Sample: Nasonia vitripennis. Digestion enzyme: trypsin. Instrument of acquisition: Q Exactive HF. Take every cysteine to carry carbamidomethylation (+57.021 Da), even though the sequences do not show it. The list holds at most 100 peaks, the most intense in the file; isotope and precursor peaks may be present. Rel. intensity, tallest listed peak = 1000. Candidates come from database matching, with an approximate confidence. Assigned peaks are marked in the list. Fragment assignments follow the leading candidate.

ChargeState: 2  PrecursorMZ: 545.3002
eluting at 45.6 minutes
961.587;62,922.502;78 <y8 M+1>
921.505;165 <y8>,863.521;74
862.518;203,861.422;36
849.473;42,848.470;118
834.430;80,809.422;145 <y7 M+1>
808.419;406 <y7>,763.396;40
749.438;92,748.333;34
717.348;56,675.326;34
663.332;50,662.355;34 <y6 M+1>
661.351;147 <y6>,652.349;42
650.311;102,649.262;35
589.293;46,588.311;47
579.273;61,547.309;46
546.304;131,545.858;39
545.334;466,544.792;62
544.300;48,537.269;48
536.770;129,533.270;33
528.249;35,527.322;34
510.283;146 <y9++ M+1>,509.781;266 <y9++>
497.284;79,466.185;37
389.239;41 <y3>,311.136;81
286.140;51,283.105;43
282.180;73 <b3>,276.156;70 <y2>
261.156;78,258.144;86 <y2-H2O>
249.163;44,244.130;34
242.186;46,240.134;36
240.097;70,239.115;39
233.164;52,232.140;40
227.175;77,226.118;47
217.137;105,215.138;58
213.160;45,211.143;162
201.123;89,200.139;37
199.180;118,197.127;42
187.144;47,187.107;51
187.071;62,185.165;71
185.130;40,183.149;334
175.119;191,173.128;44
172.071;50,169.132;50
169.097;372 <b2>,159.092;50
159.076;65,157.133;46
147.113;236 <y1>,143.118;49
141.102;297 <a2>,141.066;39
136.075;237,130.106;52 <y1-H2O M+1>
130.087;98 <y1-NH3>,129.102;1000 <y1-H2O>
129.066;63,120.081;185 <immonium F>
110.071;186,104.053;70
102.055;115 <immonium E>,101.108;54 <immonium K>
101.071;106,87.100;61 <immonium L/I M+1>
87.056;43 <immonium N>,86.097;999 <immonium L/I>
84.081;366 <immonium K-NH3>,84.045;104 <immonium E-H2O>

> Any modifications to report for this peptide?
Nope.

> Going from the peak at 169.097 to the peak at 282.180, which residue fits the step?
Peak-to-peak difference 113.083; matches leucine or isoleucine (L/I), residue mass 113.084.

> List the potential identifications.
APIFNSAIEK
Certainty: 99%
Other candidates: n/a